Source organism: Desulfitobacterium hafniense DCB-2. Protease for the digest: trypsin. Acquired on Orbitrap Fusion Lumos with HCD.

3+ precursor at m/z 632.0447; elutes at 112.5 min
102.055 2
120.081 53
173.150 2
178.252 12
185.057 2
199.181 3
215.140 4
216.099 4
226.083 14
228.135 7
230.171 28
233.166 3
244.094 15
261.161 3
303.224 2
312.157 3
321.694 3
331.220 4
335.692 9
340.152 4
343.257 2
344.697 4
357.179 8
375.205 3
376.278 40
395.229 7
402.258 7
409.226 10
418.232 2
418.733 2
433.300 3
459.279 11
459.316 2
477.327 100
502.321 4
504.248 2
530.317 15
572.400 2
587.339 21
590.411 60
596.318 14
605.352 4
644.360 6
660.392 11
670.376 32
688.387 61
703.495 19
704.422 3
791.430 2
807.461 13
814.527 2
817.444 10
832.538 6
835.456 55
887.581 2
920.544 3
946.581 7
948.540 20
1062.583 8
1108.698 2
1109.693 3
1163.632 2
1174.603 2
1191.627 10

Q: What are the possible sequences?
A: [TMT6plex]-TAGAGTFLNELITK[TMT6plex] (prob. 99%)

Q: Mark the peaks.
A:
imm(E): 102.055
imm(F): 120.081
internal IT: 215.140
internal NE-CO: 216.099
internal NE-H2O: 226.083
internal LN: 228.135
intact tag: 230.171
internal FL-CO: 233.166
internal NE: 244.094
internal FL: 261.161
a1: 303.224
b1: 331.220
internal LNE: 357.179
internal FLN: 375.205
y1: 376.278
b2: 402.258
b3: 459.279
y2-H2O: 459.316
y2: 477.327
a4: 502.321
internal FLNE: 504.248
b4: 530.317
y3-H2O: 572.400
b5: 587.339
y3: 590.411
a6: 660.392
b6-H2O: 670.376
b6: 688.387
y4: 703.495
a7: 807.461
y5-H2O: 814.527
b7-H2O: 817.444
y5: 832.538
b7: 835.456
a8: 920.544
y6: 946.581
b8: 948.540
b9: 1062.583
a10: 1163.632
b10-NH3: 1174.603
b10: 1191.627

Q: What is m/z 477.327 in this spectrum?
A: Peak m/z 477.327 -> y2: the last 2 residues (TK), charge 1+.

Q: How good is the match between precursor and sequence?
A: With a calculated m/z of 632.0398, the error comes to +7.7 ppm.

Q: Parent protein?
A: Periplasmic binding protein (Dhaf_3249, B8G1L5), residues 217 to 230.

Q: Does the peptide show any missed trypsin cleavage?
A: None present.